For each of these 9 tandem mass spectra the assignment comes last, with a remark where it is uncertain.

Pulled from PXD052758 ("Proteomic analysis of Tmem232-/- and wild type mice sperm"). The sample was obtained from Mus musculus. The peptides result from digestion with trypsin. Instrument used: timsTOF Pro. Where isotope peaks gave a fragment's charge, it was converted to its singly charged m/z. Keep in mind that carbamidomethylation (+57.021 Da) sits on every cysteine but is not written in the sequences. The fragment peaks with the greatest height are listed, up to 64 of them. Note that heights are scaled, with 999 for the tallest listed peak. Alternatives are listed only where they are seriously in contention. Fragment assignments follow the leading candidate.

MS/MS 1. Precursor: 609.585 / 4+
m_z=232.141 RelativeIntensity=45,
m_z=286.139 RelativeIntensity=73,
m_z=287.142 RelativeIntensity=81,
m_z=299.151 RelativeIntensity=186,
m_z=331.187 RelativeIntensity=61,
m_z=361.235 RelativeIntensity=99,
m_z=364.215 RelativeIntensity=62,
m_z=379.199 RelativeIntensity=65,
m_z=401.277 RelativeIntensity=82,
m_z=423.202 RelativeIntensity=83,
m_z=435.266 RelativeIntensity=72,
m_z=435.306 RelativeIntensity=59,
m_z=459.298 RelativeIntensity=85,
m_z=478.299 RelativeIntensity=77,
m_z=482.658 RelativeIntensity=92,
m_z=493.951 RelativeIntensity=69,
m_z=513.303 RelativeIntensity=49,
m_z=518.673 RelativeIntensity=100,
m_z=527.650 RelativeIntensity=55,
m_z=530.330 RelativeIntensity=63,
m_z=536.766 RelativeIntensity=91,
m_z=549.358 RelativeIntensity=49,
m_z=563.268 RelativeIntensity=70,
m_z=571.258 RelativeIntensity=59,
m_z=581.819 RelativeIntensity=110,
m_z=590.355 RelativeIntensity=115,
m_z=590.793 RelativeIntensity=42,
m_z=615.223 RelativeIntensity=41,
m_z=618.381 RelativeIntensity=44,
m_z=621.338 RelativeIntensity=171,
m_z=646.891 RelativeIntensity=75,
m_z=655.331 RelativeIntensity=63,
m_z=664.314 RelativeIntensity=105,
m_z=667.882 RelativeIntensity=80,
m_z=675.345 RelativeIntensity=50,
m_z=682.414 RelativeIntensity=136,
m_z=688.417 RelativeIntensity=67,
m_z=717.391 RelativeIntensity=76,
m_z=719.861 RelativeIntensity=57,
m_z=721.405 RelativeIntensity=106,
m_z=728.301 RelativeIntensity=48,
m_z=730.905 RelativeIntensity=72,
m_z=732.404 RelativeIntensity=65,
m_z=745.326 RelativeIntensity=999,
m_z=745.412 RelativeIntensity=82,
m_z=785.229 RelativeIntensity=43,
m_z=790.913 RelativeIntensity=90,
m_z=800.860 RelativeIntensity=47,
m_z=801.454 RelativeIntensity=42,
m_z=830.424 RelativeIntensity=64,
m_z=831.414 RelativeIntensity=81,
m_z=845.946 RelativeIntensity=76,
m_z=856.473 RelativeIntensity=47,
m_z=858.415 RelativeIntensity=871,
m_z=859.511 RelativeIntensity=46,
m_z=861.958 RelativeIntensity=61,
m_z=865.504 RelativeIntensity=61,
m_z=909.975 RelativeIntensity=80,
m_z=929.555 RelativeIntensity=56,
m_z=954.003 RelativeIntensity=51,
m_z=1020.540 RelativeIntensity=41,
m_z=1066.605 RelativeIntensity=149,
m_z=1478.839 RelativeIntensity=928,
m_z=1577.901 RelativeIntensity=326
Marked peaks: 459.298: y4, 929.555: y9, 1066.605: y10, 590.355: y11²⁺, 646.891: y12²⁺, 682.414: y13²⁺, 1478.839: y14, 1577.901: y15, 745.326: b6, 858.415: b7, 536.766: b9²⁺, 845.946: b15²⁺, 909.975: b16²⁺, 364.215: y7-H2O²⁺, 865.504: y17-H2O²⁺, 728.301: b6-NH3, 563.268: b10-H2O²⁺, 286.139: int(VDA)
Likeliest peptide: LRECEGLVDALLHALQSAVGRK, 99%
Share of listed intensity explained: 57% | Precursor neutral mass: 2434.311 Da

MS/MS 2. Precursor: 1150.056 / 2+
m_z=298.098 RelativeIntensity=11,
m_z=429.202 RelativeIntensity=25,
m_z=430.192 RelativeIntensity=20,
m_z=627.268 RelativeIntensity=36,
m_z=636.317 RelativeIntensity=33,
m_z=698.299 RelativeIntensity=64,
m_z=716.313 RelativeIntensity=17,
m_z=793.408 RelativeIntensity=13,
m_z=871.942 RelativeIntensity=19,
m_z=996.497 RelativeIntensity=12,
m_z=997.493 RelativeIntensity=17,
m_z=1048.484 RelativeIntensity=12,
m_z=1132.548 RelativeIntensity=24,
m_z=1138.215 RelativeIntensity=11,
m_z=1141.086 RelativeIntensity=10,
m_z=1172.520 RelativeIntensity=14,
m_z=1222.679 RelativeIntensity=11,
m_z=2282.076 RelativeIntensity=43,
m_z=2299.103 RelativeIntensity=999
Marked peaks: 636.317: y6, 996.497: y9, 1222.679: y11, 429.202: b4, 716.313: b7, 1048.484: b19²⁺, 298.098: b3-H2O, 627.268: b6-H2O, 698.299: b7-H2O, 1172.520: b11-H2O, 2299.103: precursor
Likeliest peptide: [Acetyl]-GSELESAMETLINVFHAHSGK, 90%
Share of listed intensity explained: 89% | Precursor neutral mass: 2298.097 Da

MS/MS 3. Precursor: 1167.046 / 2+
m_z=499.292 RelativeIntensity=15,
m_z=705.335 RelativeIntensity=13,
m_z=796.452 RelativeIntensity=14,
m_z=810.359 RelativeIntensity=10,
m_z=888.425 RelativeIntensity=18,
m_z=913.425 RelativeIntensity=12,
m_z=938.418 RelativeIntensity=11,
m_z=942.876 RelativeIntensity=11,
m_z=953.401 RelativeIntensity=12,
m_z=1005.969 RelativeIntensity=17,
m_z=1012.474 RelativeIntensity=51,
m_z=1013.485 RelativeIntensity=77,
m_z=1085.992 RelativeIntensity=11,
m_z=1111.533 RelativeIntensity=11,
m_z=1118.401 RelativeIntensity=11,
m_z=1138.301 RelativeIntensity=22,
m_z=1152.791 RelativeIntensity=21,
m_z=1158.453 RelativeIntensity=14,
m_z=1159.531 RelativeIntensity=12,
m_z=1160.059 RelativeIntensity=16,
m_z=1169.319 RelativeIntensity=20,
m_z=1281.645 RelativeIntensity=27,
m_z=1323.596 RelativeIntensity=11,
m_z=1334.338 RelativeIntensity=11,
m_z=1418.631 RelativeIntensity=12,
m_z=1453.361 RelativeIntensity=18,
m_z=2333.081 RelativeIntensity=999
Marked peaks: 1012.474: y9, 1111.533: y10, 1418.631: b15, 913.425: b19-H2O²⁺, 2333.081: precursor
Likeliest peptide: SHVEDGDVAGSPAVPPAEQDPMK, 60% / something else, 40%
Precursor neutral mass: 2332.077 Da

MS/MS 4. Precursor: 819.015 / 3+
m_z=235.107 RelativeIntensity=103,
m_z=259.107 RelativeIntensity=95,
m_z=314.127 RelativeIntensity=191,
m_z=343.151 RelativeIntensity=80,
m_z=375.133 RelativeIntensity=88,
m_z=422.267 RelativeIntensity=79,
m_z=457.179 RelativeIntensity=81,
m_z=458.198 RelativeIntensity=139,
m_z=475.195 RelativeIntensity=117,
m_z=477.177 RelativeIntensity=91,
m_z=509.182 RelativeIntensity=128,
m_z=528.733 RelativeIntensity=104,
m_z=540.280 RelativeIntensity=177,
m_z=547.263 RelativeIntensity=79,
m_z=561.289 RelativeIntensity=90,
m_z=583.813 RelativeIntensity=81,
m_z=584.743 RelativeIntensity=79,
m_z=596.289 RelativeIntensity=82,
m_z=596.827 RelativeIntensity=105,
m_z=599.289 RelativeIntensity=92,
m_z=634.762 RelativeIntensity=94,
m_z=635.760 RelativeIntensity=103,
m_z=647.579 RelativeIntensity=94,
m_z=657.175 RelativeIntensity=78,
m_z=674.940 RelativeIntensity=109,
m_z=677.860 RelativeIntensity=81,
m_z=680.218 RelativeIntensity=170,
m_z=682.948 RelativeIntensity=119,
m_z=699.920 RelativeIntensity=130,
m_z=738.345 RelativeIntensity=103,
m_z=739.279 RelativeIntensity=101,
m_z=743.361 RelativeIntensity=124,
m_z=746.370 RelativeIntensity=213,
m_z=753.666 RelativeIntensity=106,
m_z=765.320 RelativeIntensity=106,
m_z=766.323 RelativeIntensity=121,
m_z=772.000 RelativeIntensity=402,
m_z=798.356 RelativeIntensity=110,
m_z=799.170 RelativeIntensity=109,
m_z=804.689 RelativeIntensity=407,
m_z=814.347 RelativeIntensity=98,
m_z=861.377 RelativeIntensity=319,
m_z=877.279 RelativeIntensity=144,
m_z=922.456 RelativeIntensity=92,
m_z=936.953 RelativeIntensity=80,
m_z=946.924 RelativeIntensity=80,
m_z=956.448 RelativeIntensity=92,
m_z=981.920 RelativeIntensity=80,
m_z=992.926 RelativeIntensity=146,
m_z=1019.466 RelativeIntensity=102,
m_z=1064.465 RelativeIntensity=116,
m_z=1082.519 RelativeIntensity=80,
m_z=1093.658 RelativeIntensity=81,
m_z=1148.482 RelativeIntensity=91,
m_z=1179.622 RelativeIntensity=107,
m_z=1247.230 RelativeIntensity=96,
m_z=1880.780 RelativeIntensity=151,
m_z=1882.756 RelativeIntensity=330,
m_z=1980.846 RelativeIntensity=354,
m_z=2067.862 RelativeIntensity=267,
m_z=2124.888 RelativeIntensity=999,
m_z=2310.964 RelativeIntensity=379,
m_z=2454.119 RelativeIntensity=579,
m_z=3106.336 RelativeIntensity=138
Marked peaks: 596.289: y10²⁺, 861.377: y14²⁺, 1980.846: y16, 2067.862: y17, 2124.888: y18, 2310.964: y19, 475.195: b5, 981.920: y16-H2O²⁺, 457.179: b5-H2O, 375.133: int(VCD)
Likeliest peptide: GSWGSVCDDNWGEKEDQVVCK, 90%
Share of listed intensity explained: 28% | Precursor neutral mass: 2454.023 Da

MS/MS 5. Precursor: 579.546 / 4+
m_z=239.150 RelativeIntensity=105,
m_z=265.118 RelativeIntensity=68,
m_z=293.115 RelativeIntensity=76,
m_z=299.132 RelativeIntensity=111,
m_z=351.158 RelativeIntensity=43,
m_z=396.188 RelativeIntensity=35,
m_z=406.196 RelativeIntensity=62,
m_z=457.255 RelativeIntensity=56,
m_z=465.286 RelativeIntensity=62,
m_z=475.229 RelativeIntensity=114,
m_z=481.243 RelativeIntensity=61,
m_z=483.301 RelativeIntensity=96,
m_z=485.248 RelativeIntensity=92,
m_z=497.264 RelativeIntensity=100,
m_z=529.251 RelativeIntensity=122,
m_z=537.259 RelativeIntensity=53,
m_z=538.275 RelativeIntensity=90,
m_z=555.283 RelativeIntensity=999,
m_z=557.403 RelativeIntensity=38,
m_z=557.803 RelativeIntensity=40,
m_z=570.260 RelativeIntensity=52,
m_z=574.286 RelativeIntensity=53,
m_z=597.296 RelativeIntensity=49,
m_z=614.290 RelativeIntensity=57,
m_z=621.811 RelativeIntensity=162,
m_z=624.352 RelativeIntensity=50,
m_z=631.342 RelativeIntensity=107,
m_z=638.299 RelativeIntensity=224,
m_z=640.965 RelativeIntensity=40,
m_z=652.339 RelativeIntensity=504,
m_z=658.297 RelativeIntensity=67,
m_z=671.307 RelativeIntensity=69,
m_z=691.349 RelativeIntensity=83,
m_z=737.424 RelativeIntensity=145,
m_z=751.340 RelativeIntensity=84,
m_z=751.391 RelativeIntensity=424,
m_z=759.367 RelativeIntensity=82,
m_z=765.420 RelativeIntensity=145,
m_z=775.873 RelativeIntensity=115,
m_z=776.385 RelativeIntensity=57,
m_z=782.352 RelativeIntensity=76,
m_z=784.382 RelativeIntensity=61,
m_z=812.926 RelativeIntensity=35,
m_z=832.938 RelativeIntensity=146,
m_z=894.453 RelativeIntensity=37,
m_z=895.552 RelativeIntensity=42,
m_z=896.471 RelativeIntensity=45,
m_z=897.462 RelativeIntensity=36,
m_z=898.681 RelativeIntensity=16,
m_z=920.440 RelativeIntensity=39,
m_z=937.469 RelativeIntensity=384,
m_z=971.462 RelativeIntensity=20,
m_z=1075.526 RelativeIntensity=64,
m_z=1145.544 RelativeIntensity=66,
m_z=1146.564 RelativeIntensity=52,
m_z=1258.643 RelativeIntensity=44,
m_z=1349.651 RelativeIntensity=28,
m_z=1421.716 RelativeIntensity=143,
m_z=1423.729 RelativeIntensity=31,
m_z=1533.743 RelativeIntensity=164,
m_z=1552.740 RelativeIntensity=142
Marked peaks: 475.229: y3, 638.299: y4, 751.391: y5, 937.469: y6, 1145.544: y8, 1258.643: y9, 1421.716: y10, 775.873: y11²⁺, 555.283: b5, 652.339: b6, 765.420: b7, 894.453: b8, 920.440: y6-NH3, 529.251: y7-NH3²⁺, 1533.743: y11-NH3, 239.150: b2-NH3, 737.424: a7, 406.196: int(IEY), 485.248: int(YLAH)
Likeliest peptide: VRPSDPIEYLAHWLYHYR, 99%
Share of listed intensity explained: 59% | Precursor neutral mass: 2314.155 Da

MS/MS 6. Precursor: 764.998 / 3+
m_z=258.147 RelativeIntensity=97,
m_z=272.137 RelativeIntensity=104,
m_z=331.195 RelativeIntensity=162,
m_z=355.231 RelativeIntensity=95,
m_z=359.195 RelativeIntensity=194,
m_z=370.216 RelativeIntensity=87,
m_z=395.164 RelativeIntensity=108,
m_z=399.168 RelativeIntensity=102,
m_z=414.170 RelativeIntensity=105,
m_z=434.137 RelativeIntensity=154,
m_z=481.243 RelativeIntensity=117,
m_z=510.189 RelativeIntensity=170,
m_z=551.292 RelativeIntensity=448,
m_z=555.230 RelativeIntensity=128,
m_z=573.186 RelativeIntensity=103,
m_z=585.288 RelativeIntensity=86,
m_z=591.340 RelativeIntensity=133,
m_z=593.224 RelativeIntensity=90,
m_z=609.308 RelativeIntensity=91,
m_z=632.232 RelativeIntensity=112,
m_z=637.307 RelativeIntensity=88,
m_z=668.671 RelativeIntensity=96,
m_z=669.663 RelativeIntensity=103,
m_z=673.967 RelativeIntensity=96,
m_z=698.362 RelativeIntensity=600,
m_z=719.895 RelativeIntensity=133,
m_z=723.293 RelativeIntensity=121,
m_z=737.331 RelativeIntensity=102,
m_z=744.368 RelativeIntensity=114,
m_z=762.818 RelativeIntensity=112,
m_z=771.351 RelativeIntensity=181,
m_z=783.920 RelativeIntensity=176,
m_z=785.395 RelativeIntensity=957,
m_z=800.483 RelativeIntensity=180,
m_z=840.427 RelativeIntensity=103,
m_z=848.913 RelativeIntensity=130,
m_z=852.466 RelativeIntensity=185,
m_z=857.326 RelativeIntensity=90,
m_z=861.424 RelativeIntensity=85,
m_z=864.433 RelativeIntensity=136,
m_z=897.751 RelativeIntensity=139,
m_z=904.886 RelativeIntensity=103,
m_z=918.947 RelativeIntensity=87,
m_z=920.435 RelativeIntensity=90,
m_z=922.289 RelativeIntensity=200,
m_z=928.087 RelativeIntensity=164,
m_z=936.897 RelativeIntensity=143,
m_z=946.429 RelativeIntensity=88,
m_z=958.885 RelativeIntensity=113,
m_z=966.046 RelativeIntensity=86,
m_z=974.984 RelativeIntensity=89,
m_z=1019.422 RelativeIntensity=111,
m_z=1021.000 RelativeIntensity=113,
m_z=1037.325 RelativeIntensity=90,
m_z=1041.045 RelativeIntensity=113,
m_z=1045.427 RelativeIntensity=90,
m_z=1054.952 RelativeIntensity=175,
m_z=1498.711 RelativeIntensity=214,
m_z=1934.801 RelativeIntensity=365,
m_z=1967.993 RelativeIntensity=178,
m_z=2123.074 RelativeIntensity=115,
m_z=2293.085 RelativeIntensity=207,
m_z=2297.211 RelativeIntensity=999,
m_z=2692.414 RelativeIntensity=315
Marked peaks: 551.292: y4, 698.362: y5, 785.395: y6, 1934.801: y16, 258.147: b3, 359.195: b4, 585.288: b6, 771.351: b8, 272.137: y2-NH3, 958.885: y16-H2O²⁺, 1045.427: y18-NH3²⁺, 331.195: a4, 434.137: int(GECS)
Likeliest peptide: SVATPEGECSM[Oxidation]DDLSFYVNR, 90%
Share of listed intensity explained: 33% | Precursor neutral mass: 2291.972 Da

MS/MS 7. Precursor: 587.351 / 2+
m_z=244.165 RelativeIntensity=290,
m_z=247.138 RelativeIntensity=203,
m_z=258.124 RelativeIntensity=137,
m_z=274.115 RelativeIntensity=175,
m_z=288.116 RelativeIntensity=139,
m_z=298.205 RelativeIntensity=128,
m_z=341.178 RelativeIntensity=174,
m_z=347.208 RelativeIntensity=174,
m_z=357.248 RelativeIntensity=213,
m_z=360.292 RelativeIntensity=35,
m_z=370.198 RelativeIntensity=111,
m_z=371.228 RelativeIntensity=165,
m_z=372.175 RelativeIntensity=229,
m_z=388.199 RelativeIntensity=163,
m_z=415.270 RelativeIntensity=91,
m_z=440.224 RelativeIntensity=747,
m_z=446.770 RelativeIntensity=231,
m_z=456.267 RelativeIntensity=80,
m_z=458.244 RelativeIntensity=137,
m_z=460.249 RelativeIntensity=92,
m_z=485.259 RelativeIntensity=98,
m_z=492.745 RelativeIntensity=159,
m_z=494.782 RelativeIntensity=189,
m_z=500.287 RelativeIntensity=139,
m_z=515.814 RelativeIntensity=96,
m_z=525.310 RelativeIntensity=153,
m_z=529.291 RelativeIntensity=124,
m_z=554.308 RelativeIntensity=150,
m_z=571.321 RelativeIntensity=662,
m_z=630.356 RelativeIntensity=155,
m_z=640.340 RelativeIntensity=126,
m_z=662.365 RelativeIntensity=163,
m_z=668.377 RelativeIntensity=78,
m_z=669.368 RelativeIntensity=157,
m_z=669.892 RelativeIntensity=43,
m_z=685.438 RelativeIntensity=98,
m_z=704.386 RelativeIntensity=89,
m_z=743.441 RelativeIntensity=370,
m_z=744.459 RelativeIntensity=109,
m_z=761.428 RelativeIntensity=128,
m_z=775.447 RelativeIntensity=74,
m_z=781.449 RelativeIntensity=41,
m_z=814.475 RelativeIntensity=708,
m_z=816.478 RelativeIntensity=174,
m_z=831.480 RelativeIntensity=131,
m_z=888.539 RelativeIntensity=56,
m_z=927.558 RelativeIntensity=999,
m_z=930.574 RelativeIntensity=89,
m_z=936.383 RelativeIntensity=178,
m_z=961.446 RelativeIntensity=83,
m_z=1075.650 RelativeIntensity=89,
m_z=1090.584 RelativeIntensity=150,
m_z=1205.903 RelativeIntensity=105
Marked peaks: 244.165: y2, 357.248: y3, 630.356: y5, 743.441: y6, 814.475: y7, 927.558: y8, 500.287: int(LSWI)
Likeliest peptide: VFIALSWIPK, 99%
Share of listed intensity explained: 29% | Precursor neutral mass: 1172.687 Da

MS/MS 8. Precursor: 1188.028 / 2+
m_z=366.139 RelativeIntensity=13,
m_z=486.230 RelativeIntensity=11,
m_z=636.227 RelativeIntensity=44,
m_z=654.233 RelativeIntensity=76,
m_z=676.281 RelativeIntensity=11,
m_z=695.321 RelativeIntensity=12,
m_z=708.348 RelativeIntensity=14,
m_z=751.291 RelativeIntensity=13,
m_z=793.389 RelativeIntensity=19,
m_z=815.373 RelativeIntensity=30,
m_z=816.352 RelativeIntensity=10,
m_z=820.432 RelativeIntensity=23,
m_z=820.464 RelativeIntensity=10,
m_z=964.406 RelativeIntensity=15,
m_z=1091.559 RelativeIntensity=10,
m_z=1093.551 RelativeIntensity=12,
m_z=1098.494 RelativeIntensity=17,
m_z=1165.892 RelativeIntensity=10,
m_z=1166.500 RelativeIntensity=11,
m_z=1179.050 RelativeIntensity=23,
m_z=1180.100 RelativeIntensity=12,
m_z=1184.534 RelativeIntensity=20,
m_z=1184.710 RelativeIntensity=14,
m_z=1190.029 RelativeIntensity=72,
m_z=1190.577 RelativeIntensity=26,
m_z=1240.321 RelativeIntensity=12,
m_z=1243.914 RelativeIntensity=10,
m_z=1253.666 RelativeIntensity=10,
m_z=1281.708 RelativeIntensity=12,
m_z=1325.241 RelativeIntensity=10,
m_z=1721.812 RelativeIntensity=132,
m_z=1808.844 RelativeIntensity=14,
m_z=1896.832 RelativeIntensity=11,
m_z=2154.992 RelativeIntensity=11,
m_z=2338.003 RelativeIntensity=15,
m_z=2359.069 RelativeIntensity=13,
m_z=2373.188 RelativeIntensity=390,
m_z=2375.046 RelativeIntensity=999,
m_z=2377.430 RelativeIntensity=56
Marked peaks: 793.389: y6, 1721.812: y14, 1808.844: y15, 2154.992: y19, 654.233: b7, 751.291: b8, 636.227: b7-H2O, 2375.046: precursor
Likeliest peptide: GYGDSSSPPEIEEYAMELLCK, 90%
Share of listed intensity explained: 59% | Precursor neutral mass: 2374.041 Da

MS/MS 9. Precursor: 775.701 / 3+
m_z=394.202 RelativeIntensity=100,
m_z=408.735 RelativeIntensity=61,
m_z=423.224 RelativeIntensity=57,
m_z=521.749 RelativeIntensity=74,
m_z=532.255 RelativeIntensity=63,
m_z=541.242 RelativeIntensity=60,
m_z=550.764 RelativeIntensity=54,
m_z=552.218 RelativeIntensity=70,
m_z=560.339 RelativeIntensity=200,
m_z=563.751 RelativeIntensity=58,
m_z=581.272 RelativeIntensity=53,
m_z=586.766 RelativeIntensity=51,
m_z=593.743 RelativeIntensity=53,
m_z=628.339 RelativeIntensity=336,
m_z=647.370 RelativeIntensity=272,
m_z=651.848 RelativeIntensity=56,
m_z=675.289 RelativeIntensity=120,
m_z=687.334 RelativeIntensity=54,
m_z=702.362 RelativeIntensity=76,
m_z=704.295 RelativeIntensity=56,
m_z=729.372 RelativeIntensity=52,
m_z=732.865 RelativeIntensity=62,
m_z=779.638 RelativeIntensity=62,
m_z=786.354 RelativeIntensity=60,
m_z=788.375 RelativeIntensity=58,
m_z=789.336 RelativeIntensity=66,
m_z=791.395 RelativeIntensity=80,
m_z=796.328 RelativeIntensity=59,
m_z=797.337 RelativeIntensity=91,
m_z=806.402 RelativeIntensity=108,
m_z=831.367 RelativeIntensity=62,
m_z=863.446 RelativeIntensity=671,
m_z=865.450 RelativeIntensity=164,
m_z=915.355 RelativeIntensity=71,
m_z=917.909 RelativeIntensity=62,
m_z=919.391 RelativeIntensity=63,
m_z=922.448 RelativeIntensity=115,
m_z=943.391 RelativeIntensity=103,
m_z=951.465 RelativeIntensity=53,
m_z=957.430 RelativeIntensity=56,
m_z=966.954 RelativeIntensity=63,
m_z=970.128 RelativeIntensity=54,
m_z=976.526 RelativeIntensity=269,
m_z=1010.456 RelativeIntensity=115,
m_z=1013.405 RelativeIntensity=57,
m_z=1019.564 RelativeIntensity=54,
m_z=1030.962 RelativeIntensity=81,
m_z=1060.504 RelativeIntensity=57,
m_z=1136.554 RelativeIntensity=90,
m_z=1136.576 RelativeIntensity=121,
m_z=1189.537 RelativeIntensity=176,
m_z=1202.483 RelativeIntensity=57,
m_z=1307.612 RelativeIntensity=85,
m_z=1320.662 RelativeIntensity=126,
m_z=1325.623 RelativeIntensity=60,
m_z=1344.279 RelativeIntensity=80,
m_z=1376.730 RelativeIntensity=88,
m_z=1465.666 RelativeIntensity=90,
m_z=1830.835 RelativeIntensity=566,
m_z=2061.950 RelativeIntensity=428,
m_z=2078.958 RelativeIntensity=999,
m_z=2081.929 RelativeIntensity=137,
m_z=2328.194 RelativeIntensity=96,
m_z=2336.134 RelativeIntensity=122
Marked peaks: 560.339: y5, 647.370: y6, 863.446: y8, 976.526: y9, 1136.554: y10, 1465.666: y13, 1830.835: y16, 2078.958: y18, 729.372: b6, 1060.504: b9, 1189.537: b10, 675.289: b11²⁺, 423.224: y8-H2O²⁺, 957.430: y17-H2O²⁺, 2061.950: y18-NH3, 1030.962: y18-H2O²⁺, 521.749: b9-H2O²⁺
Likeliest peptide: FVFTPHMEAECLSESTALQK, 99%
Share of listed intensity explained: 52% | Precursor neutral mass: 2324.081 Da